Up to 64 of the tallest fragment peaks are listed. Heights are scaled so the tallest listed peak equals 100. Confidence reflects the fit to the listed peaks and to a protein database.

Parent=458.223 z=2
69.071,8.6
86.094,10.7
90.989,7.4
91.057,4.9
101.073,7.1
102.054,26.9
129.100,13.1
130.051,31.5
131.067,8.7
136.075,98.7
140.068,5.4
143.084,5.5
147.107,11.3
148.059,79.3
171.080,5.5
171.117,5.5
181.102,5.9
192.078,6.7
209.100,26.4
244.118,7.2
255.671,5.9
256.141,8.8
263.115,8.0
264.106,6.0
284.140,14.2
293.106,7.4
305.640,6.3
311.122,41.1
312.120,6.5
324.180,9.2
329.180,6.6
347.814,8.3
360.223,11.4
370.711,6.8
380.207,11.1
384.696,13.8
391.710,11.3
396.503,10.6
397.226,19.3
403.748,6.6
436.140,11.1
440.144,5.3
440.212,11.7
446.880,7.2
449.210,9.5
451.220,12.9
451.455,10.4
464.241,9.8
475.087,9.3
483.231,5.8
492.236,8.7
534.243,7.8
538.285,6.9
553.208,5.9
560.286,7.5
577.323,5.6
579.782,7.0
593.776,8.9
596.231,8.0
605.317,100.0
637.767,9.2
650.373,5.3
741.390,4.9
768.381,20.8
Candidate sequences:
* AHPWIYE	leaning
Neutral mass: 914.431 Da
Identified fragments: {"imm L/I": 86.094, "imm E": 102.054, "y1-H2O": 130.051, "imm Y": 136.075, "y1": 148.059, "b2": 209.100, "internal-PW-CO": 256.141, "internal-PW": 284.140, "y2": 311.122, "b6++": 384.696, "parent-H2O++": 449.210, "a4": 464.241, "b4": 492.236, "internal-PWIY": 560.286, "a5": 577.323, "b5": 605.317, "b6": 768.381}

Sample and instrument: Derived from Morus alba. The sample: material: suspension culture cells; extract: total protein, phenol extraction, tryptic digest. Proteolysis: trypsin. Data were collected with CID fragmentation on 6550 iFunnel Q-TOF LC/MS.